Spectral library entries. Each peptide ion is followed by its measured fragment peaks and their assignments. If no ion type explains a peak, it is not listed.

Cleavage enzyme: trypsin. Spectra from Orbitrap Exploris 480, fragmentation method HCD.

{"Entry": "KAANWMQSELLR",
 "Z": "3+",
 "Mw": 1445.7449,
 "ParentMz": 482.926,
 "Mz": [101.072,102.056,104.053,158.093,159.093,175.120,217.083,271.178,277.641,288.205,364.211,368.195,385.220,401.289,530.328,553.295,554.275,571.302,617.365,674.344,702.342,727.406,728.396,745.424,876.463],
 "height": [26,5,60,5,15,26,6,11,6,14,14,15,9,34,28,6,32,47,100,6,24,22,52,83,7],
 "label": ["imm(Q)","imm(E)","imm(M)","y1-NH3","imm(W)","y1","internal-SE","b3","b5-NH3++","y2","y6-H2O++","b4-NH3","b4","y3","y4","b5-H2O","b5-NH3","b5","y5","a6","b6","y6-H2O","y6-NH3","y6","y7"]}
Match confidence: 0.99

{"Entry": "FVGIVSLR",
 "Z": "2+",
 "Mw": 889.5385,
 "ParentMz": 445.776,
 "Mz": [120.082,158.093,175.119,219.150,247.145,304.168,375.238,474.304,603.360,644.413,743.478],
 "height": [48,4,21,50,10,6,5,17,3,100,11],
 "label": ["imm(F)","y1-NH3","y1","a2","b2","b3","y3","y4","b6","y6","y7"]}
Match confidence: 0.90